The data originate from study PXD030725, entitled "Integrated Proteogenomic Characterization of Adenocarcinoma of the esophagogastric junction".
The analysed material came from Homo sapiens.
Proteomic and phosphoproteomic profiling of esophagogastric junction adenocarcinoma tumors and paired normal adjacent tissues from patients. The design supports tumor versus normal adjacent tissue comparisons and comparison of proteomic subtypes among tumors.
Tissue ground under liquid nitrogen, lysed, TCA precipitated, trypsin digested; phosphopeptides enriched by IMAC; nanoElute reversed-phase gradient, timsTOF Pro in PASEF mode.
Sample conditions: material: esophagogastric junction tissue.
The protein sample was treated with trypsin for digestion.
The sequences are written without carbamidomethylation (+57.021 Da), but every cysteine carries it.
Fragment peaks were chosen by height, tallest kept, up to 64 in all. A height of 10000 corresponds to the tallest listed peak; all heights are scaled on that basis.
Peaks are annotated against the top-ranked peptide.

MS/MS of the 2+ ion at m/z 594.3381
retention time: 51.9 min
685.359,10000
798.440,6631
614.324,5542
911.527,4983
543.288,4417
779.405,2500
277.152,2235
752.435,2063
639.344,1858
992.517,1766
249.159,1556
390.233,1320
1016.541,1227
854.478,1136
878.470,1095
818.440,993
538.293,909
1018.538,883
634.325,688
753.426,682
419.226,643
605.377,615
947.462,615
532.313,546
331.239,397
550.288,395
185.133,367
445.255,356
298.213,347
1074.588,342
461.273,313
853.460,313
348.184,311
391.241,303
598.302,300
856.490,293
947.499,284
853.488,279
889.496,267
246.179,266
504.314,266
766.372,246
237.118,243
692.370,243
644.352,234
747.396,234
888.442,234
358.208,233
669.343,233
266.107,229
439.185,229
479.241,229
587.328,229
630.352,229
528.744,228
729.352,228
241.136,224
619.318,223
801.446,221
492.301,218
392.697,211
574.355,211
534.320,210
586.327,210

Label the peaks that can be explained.
y5 543.288 | y6 +A 614.324 | y7 +A 685.359 | y8 +L 798.440 | y9 +L 911.527 | y10 +Y 1074.588 | b2 +LY 277.152 | b3 +L 390.233 | b5 +LA 574.355 | a2 249.159 | int LLA 298.213 | int YLLA 461.273

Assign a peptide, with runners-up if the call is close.
LYLLAAPAAER (prob. 99%)

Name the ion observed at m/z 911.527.
m/z 911.527 is identified as y9, representing the last 9 residues (LLAAPAAER), charge 1+.

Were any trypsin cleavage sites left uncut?
Zero.